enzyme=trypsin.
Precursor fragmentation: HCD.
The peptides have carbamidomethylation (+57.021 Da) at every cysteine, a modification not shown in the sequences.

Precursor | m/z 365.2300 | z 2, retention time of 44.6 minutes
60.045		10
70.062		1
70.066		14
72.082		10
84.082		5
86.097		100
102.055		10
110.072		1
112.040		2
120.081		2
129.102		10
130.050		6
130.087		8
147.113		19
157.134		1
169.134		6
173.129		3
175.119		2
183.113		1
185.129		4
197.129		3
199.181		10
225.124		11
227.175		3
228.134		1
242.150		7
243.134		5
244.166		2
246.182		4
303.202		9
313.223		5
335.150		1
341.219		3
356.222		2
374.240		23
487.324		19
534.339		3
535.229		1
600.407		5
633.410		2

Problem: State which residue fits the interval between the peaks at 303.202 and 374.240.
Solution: The observed gap, 71.038, agrees with the residue mass of alanine (A), 71.037.

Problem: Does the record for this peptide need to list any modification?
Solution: Yes, the peptide is modified: acetylation on the N-terminus.

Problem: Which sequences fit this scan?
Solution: [+42.0106]-SLLAGVK (0.99)

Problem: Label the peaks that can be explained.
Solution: 60.045 imm. S; 72.082 imm. V; 84.082 imm. K-NH3; 86.097 imm. L/I; 102.055 a1+; 129.102 y1-H2O+; 130.050 b1+; 130.087 y1-NH3+; 147.113 y1+; 157.134 internal LA-CO; 185.129 internal LA; 199.181 internal LL-CO; 225.124 b2-H2O+; 227.175 internal LL; 228.134 internal AGV; 242.150 internal LAG; 243.134 b2+; 244.166 y5++; 246.182 y2+; 303.202 y3+; 341.219 internal LAGV; 356.222 b3+; 374.240 y4+; 487.324 y5+; 600.407 y6+